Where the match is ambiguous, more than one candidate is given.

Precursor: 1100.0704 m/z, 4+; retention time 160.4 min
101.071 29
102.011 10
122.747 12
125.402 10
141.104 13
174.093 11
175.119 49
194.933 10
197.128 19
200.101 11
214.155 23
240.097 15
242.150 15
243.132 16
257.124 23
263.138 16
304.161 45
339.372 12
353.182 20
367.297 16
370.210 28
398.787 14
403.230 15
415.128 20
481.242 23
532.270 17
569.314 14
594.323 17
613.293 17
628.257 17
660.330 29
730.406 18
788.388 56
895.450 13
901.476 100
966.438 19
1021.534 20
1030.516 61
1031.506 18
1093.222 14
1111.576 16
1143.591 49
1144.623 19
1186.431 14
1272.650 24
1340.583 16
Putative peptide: QIQQLEAQVVVLEQSHSPAQLEVDAQQQQLELQQEVER picked at isotope +1, probable, 85%; alternatively none of these, unlikely, 15%
PTMs: none
Chemical formula: C187H307N55O67
From protein: Rootletin (CROCC, Q5TZA2)
Precursor neutral mass: 4396.252 Da (M+1 peak)
Order not shown by the fragments: Q1-I2, Q4-Q29
Fragment matches:
ion	m/z
y7	901.476
y8	1030.516
y6	788.388
y1	175.119
y9	1143.591
y2	304.161
a1	101.071
y5	660.330
b3	370.210
internal-QQ	257.124
b4-17	481.242
a2	214.155
b3-17	353.182
b9-17	1021.534
y4	532.270
b5-17	594.323
internal-LE	243.132
y3	403.230
b2	242.150
internal-AQ	200.101

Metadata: Derived from Homo sapiens. Proteins were cut into peptides with trypsin. The peptide ions were fragmented by HCD.